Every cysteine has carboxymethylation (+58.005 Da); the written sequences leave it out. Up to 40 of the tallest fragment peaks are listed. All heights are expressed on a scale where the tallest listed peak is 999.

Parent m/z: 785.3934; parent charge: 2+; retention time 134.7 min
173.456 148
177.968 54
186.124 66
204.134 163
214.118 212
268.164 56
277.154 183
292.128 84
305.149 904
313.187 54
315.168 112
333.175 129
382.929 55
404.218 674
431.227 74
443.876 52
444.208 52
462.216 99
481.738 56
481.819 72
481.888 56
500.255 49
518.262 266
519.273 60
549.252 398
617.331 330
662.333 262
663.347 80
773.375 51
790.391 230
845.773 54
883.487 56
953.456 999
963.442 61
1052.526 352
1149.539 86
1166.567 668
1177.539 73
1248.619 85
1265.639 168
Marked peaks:
- 186.124: y2-H2O
- 204.134: y2
- 214.118: VN internal
- 277.154: a2
- 292.128: YQ internal
- 305.149: b2
- 313.187: VNV internal
- 315.168: y3-H2O
- 333.175: y3
- 404.218: b3
- 444.208: y4-H2O
- 462.216: y4
- 500.255: b4-H2O
- 518.262: b4
- 549.252: y5
- 617.331: b5
- 662.333: y6
- 773.375: y7-NH3
- 790.391: y7
- 953.456: y8
- 1052.526: y9
- 1149.539: y10-NH3
- 1166.567: y10
- 1248.619: y11-NH3
- 1265.639: y11
Likeliest peptide: (+27.99)-YIVNVYQISEEGK, probability 0.90
Modified residues: formylation on the N-terminus
Error: +0.0 ppm
Explained intensity: 87%
Bonds covered: 10 of 12
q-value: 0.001
Organism: Mus musculus
Stretches of unproven order: Y1-I2, G12-K13

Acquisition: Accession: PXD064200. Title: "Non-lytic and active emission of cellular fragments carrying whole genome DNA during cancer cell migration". Origin (species): Mus musculus. EV proteins from 200 ml conditioned medium; 20 µg in-gel stacking, DTT reduction, alkylation, trypsin; C18 nanoLC 3 h gradient; Orbitrap Fusion DDA, MS1 120k, HCD 15k, top speed. Digest: trypsin. The measurements were made on Orbitrap Fusion.